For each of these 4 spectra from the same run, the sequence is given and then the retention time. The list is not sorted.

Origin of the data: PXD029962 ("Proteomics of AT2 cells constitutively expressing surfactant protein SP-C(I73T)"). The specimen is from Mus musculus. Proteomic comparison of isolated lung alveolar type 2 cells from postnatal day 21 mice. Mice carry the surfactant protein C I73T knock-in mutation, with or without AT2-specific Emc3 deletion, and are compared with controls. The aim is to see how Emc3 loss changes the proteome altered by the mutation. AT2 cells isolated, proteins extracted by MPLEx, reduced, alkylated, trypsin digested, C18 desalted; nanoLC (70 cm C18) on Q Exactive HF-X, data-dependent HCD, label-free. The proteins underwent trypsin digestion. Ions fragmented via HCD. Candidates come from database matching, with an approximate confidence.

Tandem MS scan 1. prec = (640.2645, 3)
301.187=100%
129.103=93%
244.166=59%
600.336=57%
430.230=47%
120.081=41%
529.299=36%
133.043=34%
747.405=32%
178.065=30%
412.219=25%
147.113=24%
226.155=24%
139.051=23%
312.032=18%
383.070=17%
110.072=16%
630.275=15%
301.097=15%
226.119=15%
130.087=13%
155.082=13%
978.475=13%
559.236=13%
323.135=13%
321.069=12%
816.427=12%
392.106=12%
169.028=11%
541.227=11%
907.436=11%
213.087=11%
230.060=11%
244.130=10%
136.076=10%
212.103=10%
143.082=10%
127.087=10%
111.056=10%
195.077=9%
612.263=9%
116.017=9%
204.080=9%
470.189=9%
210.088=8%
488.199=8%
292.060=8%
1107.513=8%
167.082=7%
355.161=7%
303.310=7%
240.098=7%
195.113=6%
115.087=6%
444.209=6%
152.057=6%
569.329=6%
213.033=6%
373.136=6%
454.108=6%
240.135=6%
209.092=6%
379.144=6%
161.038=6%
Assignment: C(+57.02)C(+47.98)AADDKEAC(+57.02)FAVEGPK (confidence 0.90)
Identified fragments: {"147.11": "y1", "244.17": "y2", "301.19": "y3", "430.23": "y4", "529.30": "y5", "600.34": "y6", "747.41": "y7", "907.44": "y8", "978.48": "y9", "1107.51": "y10", "312.03": "b2", "383.07": "b3", "454.11": "b4", "129.10": "y1-H2O", "130.09": "y1-NH3", "226.16": "y2-H2O", "412.22": "y4-H2O", "133.04": "a1", "115.09": "internal AA-CO", "127.09": "internal GP-CO", "143.08": "internal AA", "155.08": "internal GP", "244.13": "internal DK", "373.14": "internal AADD", "379.14": "internal AC(+57.02)F", "444.21": "internal DKEA", "488.20": "internal DDKE", "120.08": "F immonium"}
tR = 42.6 min

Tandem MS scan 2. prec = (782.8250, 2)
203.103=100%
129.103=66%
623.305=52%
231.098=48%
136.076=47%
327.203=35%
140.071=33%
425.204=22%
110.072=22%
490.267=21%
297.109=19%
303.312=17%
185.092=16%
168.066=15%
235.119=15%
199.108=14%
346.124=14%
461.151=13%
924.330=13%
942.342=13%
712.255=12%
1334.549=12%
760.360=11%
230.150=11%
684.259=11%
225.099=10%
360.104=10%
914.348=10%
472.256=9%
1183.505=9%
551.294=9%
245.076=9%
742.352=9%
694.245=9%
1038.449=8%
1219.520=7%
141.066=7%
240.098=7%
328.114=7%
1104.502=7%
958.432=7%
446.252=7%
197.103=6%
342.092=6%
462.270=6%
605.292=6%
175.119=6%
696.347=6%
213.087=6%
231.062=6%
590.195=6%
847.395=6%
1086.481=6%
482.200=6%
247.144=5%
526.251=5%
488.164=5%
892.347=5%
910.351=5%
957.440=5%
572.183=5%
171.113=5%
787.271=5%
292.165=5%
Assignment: TEDDEQSHPTKYD (confidence 0.99)
Identified fragments: {"297.11": "y2", "425.20": "y3", "526.25": "y4", "623.31": "y5", "760.36": "y6", "847.40": "y7", "1104.50": "y9", "1219.52": "y10", "1334.55": "y11", "231.10": "b2", "346.12": "b3", "461.15": "b4", "590.20": "b5", "942.34": "b8", "605.29": "y5-H2O", "742.35": "y6-H2O", "957.44": "y8-H2O", "958.43": "y8-NH3", "1086.48": "y9-H2O", "213.09": "b2-H2O", "328.11": "b3-H2O", "572.18": "b5-H2O", "787.27": "b7-H2O", "924.33": "b8-H2O", "203.10": "a2", "914.35": "a8", "171.11": "internal PT-CO", "197.10": "internal SH-CO", "199.11": "internal PT", "225.10": "internal SH", "230.15": "internal TK", "231.06": "internal DD", "235.12": "internal HP", "245.08": "internal ED", "292.17": "internal KY", "327.20": "internal PTK", "342.09": "internal EDD-H2O", "360.10": "internal EDD", "482.20": "internal EQSH", "488.16": "internal DDEQ", "490.27": "internal PTKY", "110.07": "H immonium", "136.08": "Y immonium"}
tR = 10.3 min

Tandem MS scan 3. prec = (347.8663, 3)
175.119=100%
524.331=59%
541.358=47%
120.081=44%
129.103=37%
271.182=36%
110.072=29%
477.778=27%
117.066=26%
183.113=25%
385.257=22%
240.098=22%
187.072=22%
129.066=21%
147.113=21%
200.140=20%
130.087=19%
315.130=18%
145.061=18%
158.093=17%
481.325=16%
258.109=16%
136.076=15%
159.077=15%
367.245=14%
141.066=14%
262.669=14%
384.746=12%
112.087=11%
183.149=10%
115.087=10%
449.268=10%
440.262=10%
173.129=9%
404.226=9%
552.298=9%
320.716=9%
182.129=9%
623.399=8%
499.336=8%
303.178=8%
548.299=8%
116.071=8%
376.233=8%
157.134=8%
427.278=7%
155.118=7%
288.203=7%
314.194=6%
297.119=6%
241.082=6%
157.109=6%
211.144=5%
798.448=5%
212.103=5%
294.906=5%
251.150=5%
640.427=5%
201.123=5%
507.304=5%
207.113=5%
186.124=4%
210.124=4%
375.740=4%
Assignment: SGEQVPIRR (confidence 0.99)
Identified fragments: {"175.12": "y1", "541.36": "y4", "271.18": "y4 2+", "640.43": "y5", "320.72": "y5 2+", "384.75": "y6 2+", "449.27": "y7 2+", "477.78": "y8 2+", "145.06": "b2", "157.11": "y1-H2O", "158.09": "y1-NH3", "314.19": "y2-NH3", "427.28": "y3-NH3", "524.33": "y4-NH3", "262.67": "y4-NH3 2+", "623.40": "y5-NH3", "376.23": "y6-NH3 2+", "440.26": "y7-H2O 2+", "117.07": "a2", "159.08": "internal GE-CO", "183.15": "internal PI-CO", "187.07": "internal GE", "211.14": "internal PI", "240.10": "internal EQ-H2O", "258.11": "internal EQ", "297.12": "internal GEQ-H2O", "315.13": "internal GEQ", "367.25": "internal PIR", "112.09": "R-NH3 immonium"}
tR = 15.6 min

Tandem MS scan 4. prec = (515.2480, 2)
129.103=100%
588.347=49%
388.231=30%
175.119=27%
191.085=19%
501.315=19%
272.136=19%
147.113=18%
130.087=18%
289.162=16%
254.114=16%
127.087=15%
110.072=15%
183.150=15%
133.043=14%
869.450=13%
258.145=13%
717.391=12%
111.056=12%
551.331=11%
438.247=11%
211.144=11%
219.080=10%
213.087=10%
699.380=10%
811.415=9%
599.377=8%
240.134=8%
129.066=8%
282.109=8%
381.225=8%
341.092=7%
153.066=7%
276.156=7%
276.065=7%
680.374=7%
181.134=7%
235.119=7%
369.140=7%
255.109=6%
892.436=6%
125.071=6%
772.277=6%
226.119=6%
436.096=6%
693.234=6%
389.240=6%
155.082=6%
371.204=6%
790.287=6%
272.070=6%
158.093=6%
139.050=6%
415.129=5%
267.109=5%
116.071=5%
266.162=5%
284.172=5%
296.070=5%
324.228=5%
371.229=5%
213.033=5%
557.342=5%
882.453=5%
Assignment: M(+15.99)AMELGPHK (confidence 0.99)
Identified fragments: {"147.11": "y1", "284.17": "y2", "381.23": "y3", "438.25": "y4", "551.33": "y5", "680.37": "y6", "811.42": "y7", "882.45": "y8", "219.08": "b2", "129.10": "y1-H2O", "130.09": "y1-NH3", "266.16": "y2-H2O", "155.08": "b2-CH4SO", "191.09": "a2", "110.07": "H immonium"}
tR = 21.9 min